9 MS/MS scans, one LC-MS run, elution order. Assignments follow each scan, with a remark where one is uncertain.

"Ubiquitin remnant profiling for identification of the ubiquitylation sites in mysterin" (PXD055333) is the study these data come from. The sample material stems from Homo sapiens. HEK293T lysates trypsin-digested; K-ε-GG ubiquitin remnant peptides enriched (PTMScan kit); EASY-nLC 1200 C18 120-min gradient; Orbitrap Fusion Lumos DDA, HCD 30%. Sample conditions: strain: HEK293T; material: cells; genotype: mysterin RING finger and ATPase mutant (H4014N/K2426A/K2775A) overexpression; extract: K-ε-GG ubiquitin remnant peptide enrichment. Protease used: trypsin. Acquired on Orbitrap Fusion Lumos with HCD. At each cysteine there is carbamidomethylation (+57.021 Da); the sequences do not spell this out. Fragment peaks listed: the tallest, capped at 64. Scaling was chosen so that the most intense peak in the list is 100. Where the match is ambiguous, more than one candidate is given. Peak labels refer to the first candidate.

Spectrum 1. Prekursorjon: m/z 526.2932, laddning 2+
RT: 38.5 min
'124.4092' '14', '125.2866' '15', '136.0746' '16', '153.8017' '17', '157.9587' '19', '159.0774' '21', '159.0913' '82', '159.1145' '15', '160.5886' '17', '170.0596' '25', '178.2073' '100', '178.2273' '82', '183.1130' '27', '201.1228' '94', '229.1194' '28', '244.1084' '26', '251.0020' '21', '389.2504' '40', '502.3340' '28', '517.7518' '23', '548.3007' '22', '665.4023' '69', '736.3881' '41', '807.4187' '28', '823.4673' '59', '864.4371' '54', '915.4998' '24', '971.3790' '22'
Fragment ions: 389.2504 is y2 +K[GG]K, 502.3340 is y3 +I, 665.4023 is y4 +Y, 823.4673 is y6 +SA, 229.1194 is b2 +EV, 201.1228 is a2, 136.0746 is imm Y
Proposed peptides:
* EVSAYIK[GG]K	0.55
* EVSAYIKK[GG]	0.45
Same sequence; the site is what is uncertain.
Observed mass: 1050.572 Da

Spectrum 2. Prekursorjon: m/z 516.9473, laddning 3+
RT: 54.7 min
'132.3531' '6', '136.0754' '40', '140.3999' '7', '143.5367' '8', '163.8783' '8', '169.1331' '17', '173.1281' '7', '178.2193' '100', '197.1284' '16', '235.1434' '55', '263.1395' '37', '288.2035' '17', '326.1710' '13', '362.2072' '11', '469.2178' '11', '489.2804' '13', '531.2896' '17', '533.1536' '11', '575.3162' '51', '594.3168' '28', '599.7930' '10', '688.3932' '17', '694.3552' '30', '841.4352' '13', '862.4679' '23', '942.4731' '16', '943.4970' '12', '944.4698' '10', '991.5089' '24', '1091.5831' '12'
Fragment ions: 575.3162 is y4, 688.3932 is y5 +L, 862.4679 is y7 +SS, 991.5089 is y8 +E, 594.3168 is y10++ +PV, 263.1395 is b2 +YV, 362.2072 is b3 +V, 235.1434 is a2, 169.1331 is internal-VP-CO, 197.1284 is internal-VP, 326.1710 is internal-PVE, 136.0754 is imm Y
Proposed peptides:
* YVVPVESSLGK[GG]EK	0.90
* YVVPVESSLGKEK[GG]	0.05
Same sequence; the site is what is uncertain.
Observed mass: 1547.820 Da

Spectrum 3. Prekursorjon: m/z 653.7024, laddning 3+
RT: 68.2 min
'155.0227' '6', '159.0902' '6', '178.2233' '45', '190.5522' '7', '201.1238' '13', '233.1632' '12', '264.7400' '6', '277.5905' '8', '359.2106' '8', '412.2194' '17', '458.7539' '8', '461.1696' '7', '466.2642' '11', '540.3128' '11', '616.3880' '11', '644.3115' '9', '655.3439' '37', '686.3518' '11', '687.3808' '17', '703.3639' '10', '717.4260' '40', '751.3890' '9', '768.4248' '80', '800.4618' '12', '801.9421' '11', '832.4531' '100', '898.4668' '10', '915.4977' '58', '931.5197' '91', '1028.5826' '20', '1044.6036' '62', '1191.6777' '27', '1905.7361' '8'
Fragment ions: 616.3880 is y4, 717.4260 is y5 +T, 359.2106 is y5++, 832.4531 is y6 +D, 931.5197 is y7 +V, 466.2642 is y7++, 1044.6036 is y8 +L, 1191.6777 is y9 +F, 801.9421 is y13++, 655.3439 is b6, 768.4248 is b7 +I, 915.4977 is b8 +F, 1028.5826 is b9 +L, 751.3890 is b7-NH3, 898.4668 is b8-NH3, 201.1238 is a2, 412.2194 is internal-PSNI
Proposed peptides:
* DLKPSNIFLVDTK[GG]QVK	0.95
Observed mass: 1958.085 Da

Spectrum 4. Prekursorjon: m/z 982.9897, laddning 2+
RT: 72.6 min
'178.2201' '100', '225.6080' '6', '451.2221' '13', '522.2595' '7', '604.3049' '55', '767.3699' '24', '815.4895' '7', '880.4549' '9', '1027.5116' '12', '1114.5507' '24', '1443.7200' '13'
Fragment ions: 604.3049 is y6, 767.3699 is y7 +Y, 880.4549 is y8 +L, 1027.5116 is y9 +F, 1114.5507 is y10 +S, 1443.7200 is y12 +SK[GG], 451.2221 is b4, 522.2595 is b5 +A
Proposed peptides:
* [Gln->pyro-Glu]-QEPIASK[GG]SFLYPGSSTR	0.90
Observed mass: 1963.965 Da

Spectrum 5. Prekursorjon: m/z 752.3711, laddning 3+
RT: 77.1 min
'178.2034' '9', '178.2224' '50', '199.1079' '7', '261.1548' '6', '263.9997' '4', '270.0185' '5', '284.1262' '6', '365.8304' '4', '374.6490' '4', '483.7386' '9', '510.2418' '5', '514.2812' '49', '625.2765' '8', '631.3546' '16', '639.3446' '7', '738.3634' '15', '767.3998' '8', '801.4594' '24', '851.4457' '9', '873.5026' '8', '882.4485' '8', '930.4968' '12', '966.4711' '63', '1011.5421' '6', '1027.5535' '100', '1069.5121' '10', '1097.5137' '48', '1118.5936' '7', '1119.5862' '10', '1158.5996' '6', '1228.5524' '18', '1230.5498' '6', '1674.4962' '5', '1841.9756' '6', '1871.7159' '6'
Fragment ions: 261.1548 is y2 +NK, 631.3546 is y4 +K[GG]Q, 801.4594 is y6 +GI, 930.4968 is y7 +E, 1027.5535 is y8 +P, 514.2812 is y8++, 1158.5996 is y9 +M, 625.2765 is b6, 738.3634 is b7 +I, 851.4457 is b8 +L, 966.4711 is b9 +D, 483.7386 is b9++, 1097.5137 is b10 +M, 1228.5524 is b11 +M, 1069.5121 is a10, 284.1262 is internal-PEG, 639.3446 is internal-PEGIK[GG], 767.3998 is internal-PEGIK[GG]Q
Proposed peptides:
* AAVMHDILDMMPEGIK[GG]QNK	0.99
Observed mass: 2254.091 Da

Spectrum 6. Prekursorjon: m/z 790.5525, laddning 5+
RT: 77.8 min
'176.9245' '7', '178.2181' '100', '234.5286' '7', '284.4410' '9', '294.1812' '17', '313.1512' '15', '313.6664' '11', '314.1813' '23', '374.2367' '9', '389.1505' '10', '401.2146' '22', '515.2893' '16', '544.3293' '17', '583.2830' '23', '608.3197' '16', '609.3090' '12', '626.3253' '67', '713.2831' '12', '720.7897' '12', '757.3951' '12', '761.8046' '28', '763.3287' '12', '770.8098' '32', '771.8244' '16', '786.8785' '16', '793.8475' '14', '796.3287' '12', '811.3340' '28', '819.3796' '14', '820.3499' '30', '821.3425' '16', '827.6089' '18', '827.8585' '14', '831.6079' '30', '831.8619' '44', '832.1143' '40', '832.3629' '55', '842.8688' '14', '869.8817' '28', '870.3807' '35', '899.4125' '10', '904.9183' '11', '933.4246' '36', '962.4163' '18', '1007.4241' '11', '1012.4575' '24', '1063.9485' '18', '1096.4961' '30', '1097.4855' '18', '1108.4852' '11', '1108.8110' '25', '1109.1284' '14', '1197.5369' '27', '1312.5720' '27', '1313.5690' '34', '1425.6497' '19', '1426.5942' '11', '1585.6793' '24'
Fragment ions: 294.1812 is y2 +FK, 544.3293 is y4 +LH, 819.3796 is y6 +CD, 933.4246 is y7 +N, 1096.4961 is y8 +Y, 1197.5369 is y9 +T, 1312.5720 is y10 +D, 1425.6497 is y11 +L, 1585.6793 is y12 +C, 842.8688 is y13++ +V, 1108.4852 is y27+++, 314.1813 is b2 +AK[GG], 401.2146 is b3 +S, 626.3253 is b5 +PQ, 313.6664 is b5++, 1097.4855 is b27+++, 608.3197 is b5-H2O, 609.3090 is b5-NH3, 313.1512 is internal-SPQ, 389.1505 is internal-CLD, 1108.8110 is y27+++ 13C, 1313.5690 is y10 13C
Proposed peptides:
* AK[GG]SPQPPVEEEDEHFDDTVVCLDTYNCDLHFK	0.90
Observed mass: 3947.726 Da

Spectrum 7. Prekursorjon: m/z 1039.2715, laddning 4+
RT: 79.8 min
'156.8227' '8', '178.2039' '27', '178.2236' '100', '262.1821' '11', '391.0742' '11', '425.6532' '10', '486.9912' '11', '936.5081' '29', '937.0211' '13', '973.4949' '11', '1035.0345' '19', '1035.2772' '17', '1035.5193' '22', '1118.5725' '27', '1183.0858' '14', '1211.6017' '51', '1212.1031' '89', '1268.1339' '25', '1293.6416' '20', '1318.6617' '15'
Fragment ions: 936.5081 is y18++, 1118.5725 is y21++ +CGF, 1183.0858 is y22++ +E, 1211.6017 is y23++ +G, 1268.1339 is y24++ +L, 1318.6617 is y25++ +T, 1212.1031 is y23++ 13C
Proposed peptides:
* LYK[GG]DDQLLDDGKTLGECGFTSQTARPQAPATVGLAFR	0.40
* LYKDDQLLDDGK[GG]TLGECGFTSQTARPQAPATVGLAFR	0.15
* something else	0.45
Same sequence; the site is what is uncertain.
Observed mass: 4153.057 Da

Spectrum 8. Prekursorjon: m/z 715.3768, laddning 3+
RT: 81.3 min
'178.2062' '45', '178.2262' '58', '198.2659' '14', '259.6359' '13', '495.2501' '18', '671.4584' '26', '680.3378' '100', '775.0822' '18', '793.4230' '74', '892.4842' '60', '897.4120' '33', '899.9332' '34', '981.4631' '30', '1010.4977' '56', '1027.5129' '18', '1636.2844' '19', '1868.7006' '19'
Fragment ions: 680.3378 is y7, 793.4230 is y8 +L, 892.4842 is y9 +V, 897.4120 is b8, 1010.4977 is b9 +L
Proposed peptides:
* ADPSHFELLK[GG]VLGQGSFGK	0.90
Observed mass: 2143.109 Da

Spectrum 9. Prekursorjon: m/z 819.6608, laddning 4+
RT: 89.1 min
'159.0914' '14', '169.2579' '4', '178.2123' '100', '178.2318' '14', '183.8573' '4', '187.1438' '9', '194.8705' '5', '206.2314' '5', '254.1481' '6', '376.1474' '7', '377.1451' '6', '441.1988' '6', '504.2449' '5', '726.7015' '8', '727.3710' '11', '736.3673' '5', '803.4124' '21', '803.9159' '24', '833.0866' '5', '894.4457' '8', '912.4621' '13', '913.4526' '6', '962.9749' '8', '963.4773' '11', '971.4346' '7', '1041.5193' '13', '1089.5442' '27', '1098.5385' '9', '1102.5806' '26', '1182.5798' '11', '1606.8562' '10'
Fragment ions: 1102.5806 is y8, 803.4124 is y12++, 962.9749 is y15++ +TSM, 1089.5442 is y18++ +PGV, 726.7015 is y18+++, 1182.5798 is y19++ +W, 912.4621 is b9, 1098.5385 is b10 +W, 254.1481 is b3-H2O, 894.4457 is b9-H2O, 187.1438 is a2, 376.1474 is internal-PDY, 441.1988 is internal-PDEV, 504.2449 is internal-PDYK, 159.0914 is imm W, 803.9159 is y12++ 13C, 963.4773 is y15++ 13C
Proposed peptides:
* TLGTPDEVVWPGVTSMPDYKPSFPK[GG]WAR	0.60
* something else	0.40
Observed mass: 3274.614 Da